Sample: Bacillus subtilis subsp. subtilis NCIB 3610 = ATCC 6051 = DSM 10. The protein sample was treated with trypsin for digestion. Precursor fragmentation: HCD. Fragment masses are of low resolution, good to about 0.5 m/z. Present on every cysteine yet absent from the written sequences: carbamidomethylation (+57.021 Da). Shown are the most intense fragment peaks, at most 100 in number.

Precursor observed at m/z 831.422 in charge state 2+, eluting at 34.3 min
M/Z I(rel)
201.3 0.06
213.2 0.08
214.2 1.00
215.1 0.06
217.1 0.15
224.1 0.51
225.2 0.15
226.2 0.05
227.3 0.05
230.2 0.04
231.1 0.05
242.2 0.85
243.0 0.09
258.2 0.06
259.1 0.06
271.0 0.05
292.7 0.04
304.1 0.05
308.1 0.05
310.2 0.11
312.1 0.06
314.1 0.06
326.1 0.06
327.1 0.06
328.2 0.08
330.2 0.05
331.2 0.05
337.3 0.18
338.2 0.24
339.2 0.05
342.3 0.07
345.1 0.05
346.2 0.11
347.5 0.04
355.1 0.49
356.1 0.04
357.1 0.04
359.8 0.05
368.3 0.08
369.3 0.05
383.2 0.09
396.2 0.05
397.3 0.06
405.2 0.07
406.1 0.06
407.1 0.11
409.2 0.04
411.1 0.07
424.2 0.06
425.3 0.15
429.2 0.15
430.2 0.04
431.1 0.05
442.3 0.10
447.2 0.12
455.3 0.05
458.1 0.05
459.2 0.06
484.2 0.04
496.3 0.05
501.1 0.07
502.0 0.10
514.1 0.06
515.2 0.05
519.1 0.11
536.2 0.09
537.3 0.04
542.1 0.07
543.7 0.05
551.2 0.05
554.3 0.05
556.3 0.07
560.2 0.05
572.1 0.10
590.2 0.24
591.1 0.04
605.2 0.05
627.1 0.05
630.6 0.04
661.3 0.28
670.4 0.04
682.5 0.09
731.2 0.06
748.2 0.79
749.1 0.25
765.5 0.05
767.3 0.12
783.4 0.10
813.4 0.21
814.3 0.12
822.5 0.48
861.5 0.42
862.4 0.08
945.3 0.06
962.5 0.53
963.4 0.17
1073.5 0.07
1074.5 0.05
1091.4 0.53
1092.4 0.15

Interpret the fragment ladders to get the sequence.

The precursor at m/z 831.422 with charge 2+ has a neutral mass of 1660.829 Da.

y series, reading in from the C-terminus, initial value water plus a proton (19.018):
y2 304.1: +285.1 = a gap that may be E + R, or V + W (this step gives no order)
y3 405.2: +101.1 = T
y4 519.1: +113.9 = N
y5 590.2: +71.1 = A
y6 661.3: +71.1 = A
y7 748.2: +86.9 = S
y8 861.5: +113.3 = L/I
y9 962.5: +101.0 = T
y10 1091.4: +128.9 = E
From the last y ion to the intact peptide (MH+): 570.4 = a stretch that the mass alone does not identify

b ions: N-terminus first, starting mass one proton (1.007):
b2 242.2: +241.2 = a gap that may be K/Q + L/I (this step gives no order)
b3 355.1: +112.9 = L/I
b4 442.3: +87.2 = S

From b 442.3, y 1091.4 and the neutral mass: 129.1 = E

Sequence with mass gaps: [241.2]LSEETLSAANT[285.1]. Mass does not tell L from I, so L stands for either.

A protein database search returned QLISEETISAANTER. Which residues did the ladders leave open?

The gap of 241.2 is QL, calculated 241.143.
The gap of 285.1 is ER, calculated 285.144.
Total: 1660.827 Da calculated, 1660.829 Da from the precursor.

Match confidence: 99%
Fragment assignments: 214.2 [a2], 242.2 [b2], 748.2 [y7], 962.5 [y9], 1091.4 [y10], 224.1 [b2-H2O], 355.1 [b3], 822.5 [precursor-H2O++], 861.5 [y8], 661.3 [y6], 749.1 [y7 M+1], 338.2 [b3-NH3], 590.2 [y5], 337.3 [b3-H2O], 963.4 [y9 M+1], 1092.4 [y10 M+1], 425.3 [b4-NH3], 767.3 [y14++], 519.1 [y4], 442.3 [b4], 862.4 [y8 M+1], 405.2 [y3], 1073.5 [y10-H2O], 327.1 [a3], 424.2 [b4-H2O], 731.2 [y7-NH3], 304.1 [y2], 554.3 [b5-NH3], 591.1 [y5 M+1], 356.1 [b3 M+1]